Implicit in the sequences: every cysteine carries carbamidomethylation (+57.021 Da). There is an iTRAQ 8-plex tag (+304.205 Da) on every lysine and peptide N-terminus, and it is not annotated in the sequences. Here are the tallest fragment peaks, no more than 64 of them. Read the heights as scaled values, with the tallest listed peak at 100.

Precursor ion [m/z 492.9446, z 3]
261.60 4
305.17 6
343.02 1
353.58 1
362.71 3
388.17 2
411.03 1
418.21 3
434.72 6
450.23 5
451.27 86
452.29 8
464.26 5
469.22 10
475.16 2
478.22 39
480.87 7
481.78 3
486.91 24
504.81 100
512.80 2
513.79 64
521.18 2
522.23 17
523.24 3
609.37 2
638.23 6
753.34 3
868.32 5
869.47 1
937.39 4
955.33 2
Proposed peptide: IGYDDSAK
Confidence in the match: very strong, 99%
Calculated mass: 1475.8081 Da; Precursor mass error: +2.6 ppm; Intensity explained: 93%; Cleavages seen: 6 of 7; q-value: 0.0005; Measured neutral mass: 1475.812 Da; Residues whose order the peaks leave open: G2-Y3
Explained peaks:
261.60 4 y2++
305.17 6 y3++
343.02 1 ?
353.58 1 ?
362.71 3 y4++
388.17 2 ?
411.03 1 ?
418.21 3 b1
434.72 6 b5++
450.23 5 ?
451.27 86 y1
452.29 8 y1 M+1
464.26 5 ?
469.22 10 b6-H2O++
475.16 2 ?
478.22 39 b6++
480.87 7 ?
481.78 3 ?
486.91 24 precursor-H2O+++
504.81 100 b7-H2O++
512.80 2 ?
513.79 64 b7++
521.18 2 ?
522.23 17 y2
523.24 3 y2 M+1
609.37 2 y3
638.23 6 b3
753.34 3 b4
868.32 5 b5
869.47 1 b5 M+1
937.39 4 b6-H2O
955.33 2 b6

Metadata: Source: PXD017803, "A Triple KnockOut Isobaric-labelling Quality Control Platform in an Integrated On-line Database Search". Origin (species): Saccharomyces cerevisiae. Digestion: trypsin. Fragmentation: CID. Fragment tolerance: 0.5 m/z.